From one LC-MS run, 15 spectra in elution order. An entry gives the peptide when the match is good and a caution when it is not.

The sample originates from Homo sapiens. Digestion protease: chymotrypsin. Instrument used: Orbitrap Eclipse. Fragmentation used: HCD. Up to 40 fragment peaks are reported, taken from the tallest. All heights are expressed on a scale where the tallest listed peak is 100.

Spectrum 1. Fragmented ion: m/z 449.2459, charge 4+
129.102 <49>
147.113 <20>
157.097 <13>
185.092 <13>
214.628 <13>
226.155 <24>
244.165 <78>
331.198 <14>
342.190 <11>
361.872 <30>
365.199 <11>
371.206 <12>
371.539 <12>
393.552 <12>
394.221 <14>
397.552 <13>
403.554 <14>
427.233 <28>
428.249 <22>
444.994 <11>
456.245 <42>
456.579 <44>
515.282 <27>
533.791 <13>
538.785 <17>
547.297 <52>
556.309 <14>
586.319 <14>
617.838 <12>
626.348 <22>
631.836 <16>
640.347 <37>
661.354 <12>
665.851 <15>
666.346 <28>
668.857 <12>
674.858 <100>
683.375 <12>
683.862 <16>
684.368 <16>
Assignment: ERERRLPSSPASPSPK [90%]
Elemental formula: C75H128N26O25
Mass error: +0.1 ppm
Explained intensity: 79%
Residues the ladder does not order: E1-S9
What each peak is: 129.102 y1-H2O, 147.113 y1, 157.097 y3-H2O^2, 185.092 internal PS, 214.628 y4^2, 226.155 y2-H2O, 244.165 y2, 331.198 y3, 342.190 y7^2, 371.206 b9^3, 371.539 b9^3 iso1, 403.554 b10^3, 427.233 b11^3, 428.249 y4, 444.994 p-NH3^4, 456.245 b12^3, 456.579 b12^3 iso1, 515.282 y5, 547.297 b9-H2O^2, 586.319 y6, 631.836 b11-NH3^2, 640.347 b11^2, 666.346 y7-NH3, 674.858 b12-H2O^2, 683.375 y7, 683.862 b12^2, 684.368 b12^2 iso1

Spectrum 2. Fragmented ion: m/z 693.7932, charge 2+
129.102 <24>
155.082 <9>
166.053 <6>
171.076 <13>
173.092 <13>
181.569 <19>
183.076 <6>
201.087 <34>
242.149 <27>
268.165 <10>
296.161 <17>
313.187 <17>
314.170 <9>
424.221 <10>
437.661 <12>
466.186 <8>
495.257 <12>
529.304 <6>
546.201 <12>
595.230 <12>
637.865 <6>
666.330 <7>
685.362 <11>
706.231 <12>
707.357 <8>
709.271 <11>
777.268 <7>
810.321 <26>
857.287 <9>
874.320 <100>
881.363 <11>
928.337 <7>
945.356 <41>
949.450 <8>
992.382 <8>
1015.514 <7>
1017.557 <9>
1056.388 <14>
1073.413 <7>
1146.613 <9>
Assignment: EALQAPAC(cam)HENM(ox) [99%]
Elemental formula: C55H87N17O21S2
Mass error: +1.1 ppm
Explained intensity: 74%
Residues the ladder does not order: E1-A2, H9-N11
What each peak is: 166.053 y1, 173.092 a2, 183.076 b2-H2O, 201.087 b2, 242.149 internal LQ, 296.161 b3-H2O, 313.187 internal ALQ, 314.170 b3, 424.221 b4-H2O, 437.661 y7^2, 466.186 internal PAC(cam)H, 495.257 b5-H2O, 546.201 y4, 595.230 internal PAC(cam)HE, 706.231 y5, 709.271 internal PAC(cam)HEN, 777.268 y6, 810.321 y7-CH4SO, 857.287 y7-NH3, 874.320 y7, 881.363 y8-CH4SO, 928.337 y8-NH3, 945.356 y8, 1056.388 y9-NH3, 1073.413 y9

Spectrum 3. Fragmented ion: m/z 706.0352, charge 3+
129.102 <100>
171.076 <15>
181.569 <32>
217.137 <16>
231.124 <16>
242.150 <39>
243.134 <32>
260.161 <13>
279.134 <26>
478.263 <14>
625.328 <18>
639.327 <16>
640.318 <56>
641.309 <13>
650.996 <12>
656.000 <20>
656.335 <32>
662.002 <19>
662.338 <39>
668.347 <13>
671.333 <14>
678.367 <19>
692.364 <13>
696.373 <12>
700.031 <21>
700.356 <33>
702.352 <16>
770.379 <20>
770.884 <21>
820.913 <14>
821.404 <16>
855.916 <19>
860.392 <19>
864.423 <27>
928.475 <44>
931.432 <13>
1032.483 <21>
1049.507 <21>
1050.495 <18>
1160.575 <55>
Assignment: LMSRNEEATKHLETSKQL via the M+1 peak [90%]
Elemental formula: C88H151N27O31S
Explained intensity: 45%
Residues the ladder does not order: L1-E7, H11-E13, Q17-L18
What each peak is: 217.137 a2, 242.150 y2-H2O, 243.134 y2-NH3, 260.161 y2, 478.263 y8^2, 640.318 b11-H2O^2, 700.031 p-NH3^3, 770.379 b13^2, 770.884 b13^2 iso1, 820.913 b14^2, 855.916 b15-NH3^2, 860.392 b7, 864.423 b15^2, 928.475 b16^2, 931.432 b8, 1032.483 b9, 1160.575 b10

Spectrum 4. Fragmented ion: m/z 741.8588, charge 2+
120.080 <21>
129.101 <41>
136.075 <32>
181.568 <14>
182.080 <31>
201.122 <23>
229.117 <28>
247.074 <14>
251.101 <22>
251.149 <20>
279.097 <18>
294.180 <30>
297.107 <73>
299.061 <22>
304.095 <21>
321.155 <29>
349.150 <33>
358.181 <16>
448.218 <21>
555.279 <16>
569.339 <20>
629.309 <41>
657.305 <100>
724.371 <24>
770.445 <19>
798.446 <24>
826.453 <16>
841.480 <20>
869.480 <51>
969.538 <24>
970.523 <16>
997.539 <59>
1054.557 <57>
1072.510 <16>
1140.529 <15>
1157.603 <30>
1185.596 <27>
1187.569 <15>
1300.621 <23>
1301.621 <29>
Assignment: IDIARQTAQGMDY via the M+1 peak [99%]
Elemental formula: C62H100N18O22S
Explained intensity: 54%
Residues the ladder does not order: I1-D2, I3-R5, Q6-T7
What each peak is: 136.075 imm Y, 182.080 y1, 201.122 a2, 229.117 b2, 247.074 internal MD, 279.097 y2-H2O, 297.107 y2, 304.095 internal GMD, 569.339 b5, 770.445 a7, 798.446 b7, 841.480 a8, 869.480 b8, 969.538 a9, 997.539 b9, 1054.557 b10, 1157.603 a11, 1185.596 b11, 1300.621 b12, 1301.621 b12 iso1

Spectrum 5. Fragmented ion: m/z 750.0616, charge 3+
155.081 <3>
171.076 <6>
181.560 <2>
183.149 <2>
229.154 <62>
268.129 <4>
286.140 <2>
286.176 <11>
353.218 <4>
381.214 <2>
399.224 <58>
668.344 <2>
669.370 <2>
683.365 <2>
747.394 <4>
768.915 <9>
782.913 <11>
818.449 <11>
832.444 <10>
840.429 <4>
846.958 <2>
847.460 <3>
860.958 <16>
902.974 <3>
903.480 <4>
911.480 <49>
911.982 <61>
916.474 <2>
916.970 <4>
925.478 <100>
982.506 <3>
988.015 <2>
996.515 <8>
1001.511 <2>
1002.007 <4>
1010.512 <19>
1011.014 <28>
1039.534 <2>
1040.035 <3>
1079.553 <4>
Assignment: GLP(ox)GSRGERGLP(ox)GVAGAVGEP(ox)GPL [30%]
What each peak is: 155.081 internal GP, 171.076 internal P(ox)G, 229.154 y2, 268.129 internal P(ox)GP, 286.140 internal VGE, 286.176 y3, 381.214 y4-H2O, 399.224 y4, 683.365 b14^2, 747.394 b16^2, 782.913 b17^2, 832.444 b18^2, 860.958 b19^2, 916.474 b20-H2O^2, 916.970 b20-NH3^2, 925.478 b20^2, 1001.511 b22-H2O^2, 1002.007 b22-NH3^2, 1010.512 b22^2, 1011.014 b22^2 iso1, 1039.534 y12, 1079.553 b11-NH3

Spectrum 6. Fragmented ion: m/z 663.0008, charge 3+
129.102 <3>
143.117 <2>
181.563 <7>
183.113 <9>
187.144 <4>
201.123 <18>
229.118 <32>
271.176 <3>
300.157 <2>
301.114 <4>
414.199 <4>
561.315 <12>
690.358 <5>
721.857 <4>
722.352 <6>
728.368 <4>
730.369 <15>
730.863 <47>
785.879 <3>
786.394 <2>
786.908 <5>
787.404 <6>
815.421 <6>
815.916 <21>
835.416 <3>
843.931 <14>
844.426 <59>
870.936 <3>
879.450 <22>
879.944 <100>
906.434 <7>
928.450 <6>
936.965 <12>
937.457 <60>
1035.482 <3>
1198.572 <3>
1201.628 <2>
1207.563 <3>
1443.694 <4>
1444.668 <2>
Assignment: LDAGGIPRTAQ(deam)SEETRVW [98%]
Elemental formula: C85H135N25O30
Mass error: -0.0 ppm
Explained intensity: 77%
Residues the ladder does not order: P7-R8, T9-A10, S12-E13, T15-W18
What each peak is: 201.123 a2, 229.118 b2, 300.157 b3, 301.114 internal DAGG, 414.199 b5, 561.315 y4, 690.358 y5, 721.857 y12-H2O^2, 722.352 y12-NH3^2, 730.863 y12^2, 787.404 y13^2, 815.916 y14^2, 835.416 y15-H2O^2, 844.426 y15^2, 870.936 y16-H2O^2, 879.944 y16^2, 906.434 y7, 928.450 y17-H2O^2, 937.457 y17^2, 1035.482 y8, 1207.563 y10, 1443.694 y12-NH3

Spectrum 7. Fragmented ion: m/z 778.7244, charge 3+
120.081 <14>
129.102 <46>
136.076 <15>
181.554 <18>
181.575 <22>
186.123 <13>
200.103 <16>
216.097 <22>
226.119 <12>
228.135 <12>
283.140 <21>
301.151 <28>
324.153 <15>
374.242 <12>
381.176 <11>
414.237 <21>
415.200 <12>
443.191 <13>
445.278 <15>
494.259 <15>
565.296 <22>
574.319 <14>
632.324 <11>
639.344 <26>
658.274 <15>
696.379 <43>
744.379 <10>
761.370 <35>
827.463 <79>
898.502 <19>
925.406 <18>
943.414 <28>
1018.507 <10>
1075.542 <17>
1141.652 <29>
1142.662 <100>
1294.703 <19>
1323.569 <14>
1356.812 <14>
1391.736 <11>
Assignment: SQGGGDGVSPTPPEGLAPGVEAGKGL [90%]
Elemental formula: C99H160N28O37
Mass error: +0.6 ppm
Explained intensity: 50%
Residues the ladder does not order: S1-Q2, G3-V8, S9-T11, P13-G15, P18-V20, G23-L26
What each peak is: 186.123 internal GK, 216.097 b2, 226.119 internal APG, 324.153 internal PPE, 374.242 y4, 381.176 internal PPEG, 414.237 y9^2, 445.278 y5, 494.259 internal PPEGL, 565.296 internal PPEGLA, 574.319 y6, 639.344 y14-NH3^2, 658.274 b8, 696.379 y15^2, 827.463 y9, 898.502 y10, 925.406 b11-H2O, 943.414 b11, 1294.703 y14, 1323.569 b15, 1391.736 y15

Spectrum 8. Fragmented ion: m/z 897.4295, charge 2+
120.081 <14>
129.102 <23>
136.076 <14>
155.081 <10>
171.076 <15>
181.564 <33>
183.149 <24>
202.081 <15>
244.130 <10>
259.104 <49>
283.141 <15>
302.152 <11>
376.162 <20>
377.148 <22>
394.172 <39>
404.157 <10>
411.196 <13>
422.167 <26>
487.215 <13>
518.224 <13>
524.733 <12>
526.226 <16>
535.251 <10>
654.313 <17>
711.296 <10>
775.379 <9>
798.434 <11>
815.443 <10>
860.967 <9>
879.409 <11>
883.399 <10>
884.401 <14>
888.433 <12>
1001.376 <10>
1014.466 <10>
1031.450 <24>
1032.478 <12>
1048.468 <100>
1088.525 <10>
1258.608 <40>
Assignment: SNGYIPIPGQQDKDNF via the M+1 peak [90%]
Elemental formula: C79H117N21O27
Explained intensity: 63%
Residues the ladder does not order: S1-N2, P6-I7, P8-F16
What each peak is: 120.081 imm F, 136.076 imm Y, 155.081 internal PG, 202.081 b2, 244.130 internal DK, 259.104 b3, 283.141 internal PGQ, 377.148 y3-H2O, 394.172 a4, 404.157 b4-H2O, 411.196 internal PGQQ, 422.167 b4, 487.215 internal QDKD, 518.224 b5-NH3, 524.733 y9^2, 526.226 internal PGQQD, 535.251 b5, 1031.450 y9-NH3, 1048.468 y9, 1258.608 y11

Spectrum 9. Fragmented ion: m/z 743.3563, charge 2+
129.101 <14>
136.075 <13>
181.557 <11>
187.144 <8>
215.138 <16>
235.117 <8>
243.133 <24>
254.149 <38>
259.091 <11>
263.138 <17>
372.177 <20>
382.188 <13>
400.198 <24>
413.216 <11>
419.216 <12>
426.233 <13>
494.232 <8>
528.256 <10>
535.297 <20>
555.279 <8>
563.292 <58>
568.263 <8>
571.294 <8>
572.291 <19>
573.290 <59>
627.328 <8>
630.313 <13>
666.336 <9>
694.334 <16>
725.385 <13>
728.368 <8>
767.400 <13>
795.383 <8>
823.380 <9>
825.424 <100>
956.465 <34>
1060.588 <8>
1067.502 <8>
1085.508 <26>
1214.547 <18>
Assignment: GTLEEMPTVQHPF [99%]
Elemental formula: C66H100N16O21S
Mass error: +0.7 ppm
Explained intensity: 64%
Residues the ladder does not order: G1-L3, P12-F13
What each peak is: 187.144 internal TL-CO, 215.138 internal TL, 235.117 internal HP, 243.133 internal LE, 254.149 b3-H2O, 259.091 internal EE, 263.138 y2, 372.177 internal LEE, 382.188 y3-H2O, 400.198 y3, 413.216 y7^2, 426.233 internal PTVQ, 528.256 y4, 563.292 internal PTVQH, 627.328 y5, 728.368 y6, 825.424 y7, 956.465 y8, 1067.502 y9-H2O, 1085.508 y9, 1214.547 y10

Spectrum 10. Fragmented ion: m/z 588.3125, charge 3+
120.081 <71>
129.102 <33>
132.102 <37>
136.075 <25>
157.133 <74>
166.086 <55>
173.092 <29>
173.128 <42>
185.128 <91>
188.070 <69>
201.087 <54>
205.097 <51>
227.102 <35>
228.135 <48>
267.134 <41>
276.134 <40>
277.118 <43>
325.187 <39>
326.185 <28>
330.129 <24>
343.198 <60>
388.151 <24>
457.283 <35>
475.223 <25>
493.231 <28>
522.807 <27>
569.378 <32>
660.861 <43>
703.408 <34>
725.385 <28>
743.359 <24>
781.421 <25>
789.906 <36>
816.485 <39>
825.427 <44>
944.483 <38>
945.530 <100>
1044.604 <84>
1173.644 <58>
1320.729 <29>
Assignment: IAEEFEVELERGKTL [99%]
Elemental formula: C78H127N19O27
Mass error: +0.4 ppm
Explained intensity: 58%
Residues the ladder does not order: E10-T14
What each peak is: 120.081 imm F, 132.102 y1, 157.133 a2, 173.092 internal AE-CO, 185.128 b2, 201.087 internal AE, 277.118 internal EF, 330.129 internal AEE, 343.198 y6-H2O^2, 522.807 y9^2, 660.861 y11^2, 703.408 y6, 725.385 y12^2, 789.906 y13^2, 816.485 y7, 825.427 y14^2, 945.530 y8, 1044.604 y9, 1173.644 y10, 1320.729 y11

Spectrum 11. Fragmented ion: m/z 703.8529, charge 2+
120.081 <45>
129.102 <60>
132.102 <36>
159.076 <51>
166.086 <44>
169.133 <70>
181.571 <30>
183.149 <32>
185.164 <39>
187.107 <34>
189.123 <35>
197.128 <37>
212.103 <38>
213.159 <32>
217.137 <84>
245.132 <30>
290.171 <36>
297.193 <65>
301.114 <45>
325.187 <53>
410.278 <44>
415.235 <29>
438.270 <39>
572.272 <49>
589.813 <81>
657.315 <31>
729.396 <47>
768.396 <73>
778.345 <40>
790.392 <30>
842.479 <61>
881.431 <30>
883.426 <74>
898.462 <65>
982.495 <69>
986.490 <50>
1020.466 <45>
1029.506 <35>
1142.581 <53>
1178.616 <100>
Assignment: GEKEQPVFAMTGL [98%]
Elemental formula: C62H99N15O20S
Mass error: +0.1 ppm
Explained intensity: 16%
Residues the ladder does not order: G1-Q5, P6-A9
What each peak is: 120.081 imm F, 132.102 y1, 159.076 a2, 189.123 y2, 290.171 y3, 572.272 b5, 986.490 b9

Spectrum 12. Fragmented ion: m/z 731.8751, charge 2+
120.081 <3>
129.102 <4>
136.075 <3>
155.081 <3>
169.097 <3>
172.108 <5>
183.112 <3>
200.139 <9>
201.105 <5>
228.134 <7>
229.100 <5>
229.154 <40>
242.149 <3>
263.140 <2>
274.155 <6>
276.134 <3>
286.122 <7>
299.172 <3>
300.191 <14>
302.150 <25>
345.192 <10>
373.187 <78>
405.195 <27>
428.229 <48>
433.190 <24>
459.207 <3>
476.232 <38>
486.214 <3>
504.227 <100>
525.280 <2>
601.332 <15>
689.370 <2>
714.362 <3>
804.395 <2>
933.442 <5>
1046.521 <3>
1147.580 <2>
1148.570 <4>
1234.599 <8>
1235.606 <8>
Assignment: NLSTLEDLNTRW via the M+1 peak [80%]; IGGSSKAPSRSGSRD via the M+1 peak [5%]
What each peak is for the leading candidate: 200.139 a2, 228.134 b2, 689.370 y5, 804.395 y6, 933.442 y7, 1046.521 y8, 1147.580 y9, 1234.599 y10, 1235.606 y10 iso1

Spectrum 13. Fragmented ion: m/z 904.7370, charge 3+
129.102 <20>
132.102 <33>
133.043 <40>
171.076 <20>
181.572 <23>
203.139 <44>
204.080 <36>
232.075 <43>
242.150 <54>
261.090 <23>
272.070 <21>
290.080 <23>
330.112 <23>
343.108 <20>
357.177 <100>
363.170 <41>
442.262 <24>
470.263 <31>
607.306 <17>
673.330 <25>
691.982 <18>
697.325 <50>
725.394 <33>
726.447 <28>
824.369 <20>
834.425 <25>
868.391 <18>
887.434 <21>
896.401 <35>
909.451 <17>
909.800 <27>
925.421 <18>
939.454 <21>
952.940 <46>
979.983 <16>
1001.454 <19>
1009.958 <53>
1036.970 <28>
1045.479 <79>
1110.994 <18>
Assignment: LQDIKKPDC(cam)DDW(kyn)ESGLNAMEC(cam)AL [85%]
Elemental formula: C112H178N30O42S3
Mass error: +0.5 ppm
Explained intensity: 66%
Residues the ladder does not order: L1-Q2, P7-D10, D11-E13, S14-G15
What each peak is: 132.102 y1, 133.043 imm C(cam), 203.139 y2, 204.080 internal C(cam)A-CO, 232.075 internal C(cam)A, 242.150 b2, 261.090 internal ME, 272.070 internal EC(cam)-H2O, 290.080 internal EC(cam), 357.177 b3, 363.170 y3, 470.263 b4, 607.306 b10^2, 726.447 b6, 824.369 b13^2, 896.401 b15^2, 952.940 b16^2, 1001.454 b17-NH3^2, 1009.958 b17^2, 1036.970 b18-NH3^2, 1045.479 b18^2, 1110.994 b19^2

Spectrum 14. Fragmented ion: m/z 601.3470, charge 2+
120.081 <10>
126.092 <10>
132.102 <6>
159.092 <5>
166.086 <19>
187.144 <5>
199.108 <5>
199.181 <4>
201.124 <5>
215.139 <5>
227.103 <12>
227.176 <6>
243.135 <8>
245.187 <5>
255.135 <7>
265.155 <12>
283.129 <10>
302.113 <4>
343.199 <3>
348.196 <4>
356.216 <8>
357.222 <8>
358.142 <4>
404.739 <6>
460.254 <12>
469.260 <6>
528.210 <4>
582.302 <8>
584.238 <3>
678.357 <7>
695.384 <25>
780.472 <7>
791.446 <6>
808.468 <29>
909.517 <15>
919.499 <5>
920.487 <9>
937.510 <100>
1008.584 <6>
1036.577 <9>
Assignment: TIQVGQTVELL via the M+1 peak [75%]
What each peak is: 132.102 y1, 187.144 a2, 215.139 b2, 227.176 y2-H2O, 245.187 y2, 343.199 b3, 356.216 y3-H2O

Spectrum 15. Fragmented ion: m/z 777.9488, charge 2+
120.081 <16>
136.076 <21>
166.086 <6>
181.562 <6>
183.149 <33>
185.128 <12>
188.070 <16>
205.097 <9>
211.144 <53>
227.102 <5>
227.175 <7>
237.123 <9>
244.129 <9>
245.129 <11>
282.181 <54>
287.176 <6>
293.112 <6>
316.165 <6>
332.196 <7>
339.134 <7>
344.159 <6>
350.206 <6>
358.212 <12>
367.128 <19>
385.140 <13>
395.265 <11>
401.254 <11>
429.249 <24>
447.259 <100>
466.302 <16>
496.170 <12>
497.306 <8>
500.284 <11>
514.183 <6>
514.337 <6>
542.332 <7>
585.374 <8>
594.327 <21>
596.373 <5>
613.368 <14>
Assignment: VVIGAGVIGVELGSVW [60%]
What each peak is: 205.097 y1, 497.306 b6, 596.373 b7